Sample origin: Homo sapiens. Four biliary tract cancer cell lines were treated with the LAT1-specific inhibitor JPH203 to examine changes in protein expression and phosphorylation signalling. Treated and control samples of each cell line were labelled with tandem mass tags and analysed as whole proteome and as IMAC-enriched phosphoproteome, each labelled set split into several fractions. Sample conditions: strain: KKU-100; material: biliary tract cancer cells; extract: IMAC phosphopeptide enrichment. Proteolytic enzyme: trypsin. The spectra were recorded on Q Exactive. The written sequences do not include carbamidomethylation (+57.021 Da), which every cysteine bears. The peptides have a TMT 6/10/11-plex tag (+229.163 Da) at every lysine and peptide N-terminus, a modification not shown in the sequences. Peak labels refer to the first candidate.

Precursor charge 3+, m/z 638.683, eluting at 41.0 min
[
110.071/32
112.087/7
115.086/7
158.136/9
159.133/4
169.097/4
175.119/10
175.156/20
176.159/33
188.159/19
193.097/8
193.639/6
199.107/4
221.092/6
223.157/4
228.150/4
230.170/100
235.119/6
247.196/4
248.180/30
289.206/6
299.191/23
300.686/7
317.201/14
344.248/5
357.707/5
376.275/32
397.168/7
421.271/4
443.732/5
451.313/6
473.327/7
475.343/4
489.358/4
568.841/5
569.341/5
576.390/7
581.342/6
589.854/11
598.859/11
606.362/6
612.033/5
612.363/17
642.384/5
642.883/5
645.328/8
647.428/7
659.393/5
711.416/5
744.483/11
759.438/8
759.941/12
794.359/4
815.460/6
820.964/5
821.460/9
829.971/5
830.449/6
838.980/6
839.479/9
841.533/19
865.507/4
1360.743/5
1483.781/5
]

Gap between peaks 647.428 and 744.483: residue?
Observed difference: 97.055. Matching residue: proline (P). Residue mass: 97.053.

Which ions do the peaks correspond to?
376.275 y1+ +K | 489.358 y2+ +L | 576.390 y3+ +S | 647.428 y4+ +A | 744.483 y5+ +P | 841.533 y6+ +P | 421.271 y6++ | 642.384 y10++ | 759.438 y12++ +PH | 397.168 b1+ +S(ph) | 110.071 imm(H) | 112.087 imm(R-NH3) | 230.170 whole tag | 642.883 y10++ iso1 | 759.941 y12++ iso1

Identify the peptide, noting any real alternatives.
{"S(ph)PHGQTRPPASLK": "almost certain"}

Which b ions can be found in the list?
b1.

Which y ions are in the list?
y1, y2, y3, y4, y5, y6, y10 and y12.